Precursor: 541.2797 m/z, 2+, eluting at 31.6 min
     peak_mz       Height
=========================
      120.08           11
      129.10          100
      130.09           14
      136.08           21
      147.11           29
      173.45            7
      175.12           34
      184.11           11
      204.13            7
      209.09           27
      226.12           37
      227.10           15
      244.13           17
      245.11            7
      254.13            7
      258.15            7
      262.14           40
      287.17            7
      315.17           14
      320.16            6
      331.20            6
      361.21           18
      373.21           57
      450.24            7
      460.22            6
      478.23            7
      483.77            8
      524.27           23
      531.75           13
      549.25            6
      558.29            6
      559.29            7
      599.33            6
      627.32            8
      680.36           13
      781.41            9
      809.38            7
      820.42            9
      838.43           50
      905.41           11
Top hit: DKGTGVYVDK
Chance of being right: 0.99
Modifications: none; Elemental formula: C47H76N12O17; Monoisotopic mass: 1080.5451 Da; Error: -0.3 ppm; Intensity explained: 63%; Bonds covered: 7 of 9; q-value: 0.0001; Protein's organism: Fusobacterium nucleatum; Observed mass: 1080.545 Da; Order not fixed by the main ion series: T4-V6
What each peak is: 129.10 = y(1)-H2O, 130.09 = y(1)-NH3, 136.08 = immonium Y, 147.11 = y(1), 226.12 = b(2)-H2O, 227.10 = b(2)-NH3, 244.13 = b(2), 245.11 = y(2)-NH3, 258.15 = int. TGV, 262.14 = y(2), 287.17 = int. KGT, 315.17 = int. GTGV, 320.16 = int. GVY, 361.21 = y(3), 483.77 = y(9)²⁺, 524.27 = y(4), 558.29 = b(6), 781.41 = y(7), 820.42 = b(8), 838.43 = y(8)

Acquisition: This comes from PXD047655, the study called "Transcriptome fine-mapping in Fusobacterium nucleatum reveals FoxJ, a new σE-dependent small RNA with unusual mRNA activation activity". This one is from Fusobacterium nucleatum subsp. nucleatum ATCC 23726. Cleavage enzyme: trypsin. Acquired on Orbitrap Fusion with HCD.